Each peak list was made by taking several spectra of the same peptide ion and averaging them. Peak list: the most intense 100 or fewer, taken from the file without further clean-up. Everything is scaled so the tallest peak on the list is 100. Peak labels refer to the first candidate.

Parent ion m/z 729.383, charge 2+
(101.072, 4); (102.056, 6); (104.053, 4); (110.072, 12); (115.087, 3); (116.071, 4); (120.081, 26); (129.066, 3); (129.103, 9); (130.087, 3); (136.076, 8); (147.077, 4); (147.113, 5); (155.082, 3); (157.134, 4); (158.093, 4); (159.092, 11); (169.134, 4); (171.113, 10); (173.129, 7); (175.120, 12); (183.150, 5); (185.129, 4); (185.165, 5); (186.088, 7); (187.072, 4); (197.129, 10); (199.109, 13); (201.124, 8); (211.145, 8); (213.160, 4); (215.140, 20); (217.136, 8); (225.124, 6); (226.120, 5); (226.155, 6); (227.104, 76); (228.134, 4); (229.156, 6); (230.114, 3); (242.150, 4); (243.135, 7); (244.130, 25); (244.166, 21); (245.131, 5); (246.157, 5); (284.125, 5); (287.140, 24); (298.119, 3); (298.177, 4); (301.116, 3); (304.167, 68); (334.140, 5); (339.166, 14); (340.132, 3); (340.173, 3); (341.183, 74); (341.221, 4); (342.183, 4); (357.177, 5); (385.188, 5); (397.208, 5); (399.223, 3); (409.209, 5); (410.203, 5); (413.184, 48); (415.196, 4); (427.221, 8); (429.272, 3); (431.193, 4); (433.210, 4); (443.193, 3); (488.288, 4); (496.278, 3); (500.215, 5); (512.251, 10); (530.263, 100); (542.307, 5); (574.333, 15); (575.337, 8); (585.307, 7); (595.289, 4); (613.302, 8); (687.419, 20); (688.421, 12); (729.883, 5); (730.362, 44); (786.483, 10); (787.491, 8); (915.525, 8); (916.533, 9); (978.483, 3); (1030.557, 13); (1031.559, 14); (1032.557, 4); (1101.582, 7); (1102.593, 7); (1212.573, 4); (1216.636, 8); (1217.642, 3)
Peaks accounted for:
| m/z | ion |
|---|---|
| 175.120 | y1 |
| 246.157 | y2 |
| 574.333 | y5 |
| 687.419 | y6 |
| 786.483 | y7 |
| 915.525 | y8 |
| 1030.557 | y9 |
| 1101.582 | y10 |
| 243.135 | b2 |
| 357.177 | b3 |
| 158.093 | y1-NH3 |
| 225.124 | b2-H2O |
| 339.166 | b3-H2O |
| 410.203 | b4-H2O |
| 102.056 | a1 |
| 215.140 | a2 |
| 101.072 | imm. Q |
| 340.173 | b3-H2O iso1 |
| 575.337 | y5 iso1 |
| 688.421 | y6 iso1 |
| 787.491 | y7 iso1 |
| 916.533 | y8 iso1 |
| 1031.559 | y9 iso1 |
| 1032.557 | y9 iso2 |
| 1102.593 | y10 iso1 |
First choice: ELNADEVISQIAR (high, 99%)
Chemical formula: C61H104N18O23
Monoisotopic mass: 1456.7522 Da
Residues the ladder does not order: E1-L2, S9-I11

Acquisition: The sample was taken from Escherichia coli. Fragmentation used: HCD.